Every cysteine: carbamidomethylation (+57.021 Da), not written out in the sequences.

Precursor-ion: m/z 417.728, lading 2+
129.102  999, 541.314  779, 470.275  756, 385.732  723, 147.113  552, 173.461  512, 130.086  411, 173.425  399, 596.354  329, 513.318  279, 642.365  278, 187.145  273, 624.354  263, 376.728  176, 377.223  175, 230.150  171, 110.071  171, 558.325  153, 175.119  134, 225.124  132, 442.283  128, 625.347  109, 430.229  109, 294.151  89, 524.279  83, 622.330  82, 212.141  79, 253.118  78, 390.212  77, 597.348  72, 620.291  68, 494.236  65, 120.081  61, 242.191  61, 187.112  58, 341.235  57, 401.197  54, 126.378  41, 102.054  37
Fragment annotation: 147.11 [y1]; 294.15 [y2]; 494.24 [y4]; 341.24 [b3]; 470.28 [b4]; 541.31 [b5]; 129.10 [y1-H2O]; 130.09 [y1-NH3]; 230.15 [y2-CH4SO]; 524.28 [b5-NH3]; 624.35 [b6-CH4SO]; 442.28 [a4]; 513.32 [a5]; 385.73 [parent-CH4SO++]
Candidate: RIAEAM(+15.99)K [strong, 95%]
Modifications: oxidation on M6
Elemental formula: C34H63N11O11S
Monoisotopic mass: 833.4429 Da
Protein: Glutamate dehydrogenase (gluD, D5RE87)
Organism: Fusobacterium nucleatum
Neutral mass: 833.441 Da
Order taken from the database: R1-A3

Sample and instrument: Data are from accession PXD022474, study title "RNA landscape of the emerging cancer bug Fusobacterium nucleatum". This sample is of Fusobacterium nucleatum subsp. nucleatum ATCC 23726 origin. Sample conditions: strain: ATCC 23726. Proteins were cut into peptides with trypsin. Instrument: Orbitrap Fusion; fragmentation: HCD.